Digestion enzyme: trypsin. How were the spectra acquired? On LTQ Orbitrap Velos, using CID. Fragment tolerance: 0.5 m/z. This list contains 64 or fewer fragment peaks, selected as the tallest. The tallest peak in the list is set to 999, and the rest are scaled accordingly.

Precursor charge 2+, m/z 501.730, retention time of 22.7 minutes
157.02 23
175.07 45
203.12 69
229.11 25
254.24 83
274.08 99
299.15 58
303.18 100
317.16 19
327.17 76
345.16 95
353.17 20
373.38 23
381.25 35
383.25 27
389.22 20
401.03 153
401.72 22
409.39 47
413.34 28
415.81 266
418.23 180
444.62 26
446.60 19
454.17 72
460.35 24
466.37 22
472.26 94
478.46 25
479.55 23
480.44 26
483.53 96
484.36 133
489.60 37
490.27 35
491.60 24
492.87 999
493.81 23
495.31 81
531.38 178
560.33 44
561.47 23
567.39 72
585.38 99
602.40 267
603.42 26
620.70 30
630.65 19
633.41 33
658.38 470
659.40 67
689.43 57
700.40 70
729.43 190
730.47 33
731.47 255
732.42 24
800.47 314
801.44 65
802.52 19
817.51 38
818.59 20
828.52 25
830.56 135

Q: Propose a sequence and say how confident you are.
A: {"SDAAYNSFK": "confident, 99%"}

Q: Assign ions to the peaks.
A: a_2 = 175.07; b_2 = 203.12; b_3 = 274.08; b_4-H2O = 327.17; b_4 = 345.16; y_3 = 381.25; y_7^2+ = 401.03; b_5-H2O = 490.27; precursor-H2O^2+ = 492.87; y_4 = 495.31; y_5 = 658.38; y_5 isotope = 659.40; y_6 = 729.43; y_6 isotope = 730.47; y_7 = 800.47; y_7 isotope = 801.44

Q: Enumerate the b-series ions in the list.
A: b2, b3 and b4.

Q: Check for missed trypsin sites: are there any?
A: None were missed.

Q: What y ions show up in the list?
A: y3, y4, y5, y6 and y7.

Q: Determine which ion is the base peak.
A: The annotation at m/z 492.87 is precursor-H2O^2+, which stands for the whole peptide after loss of water.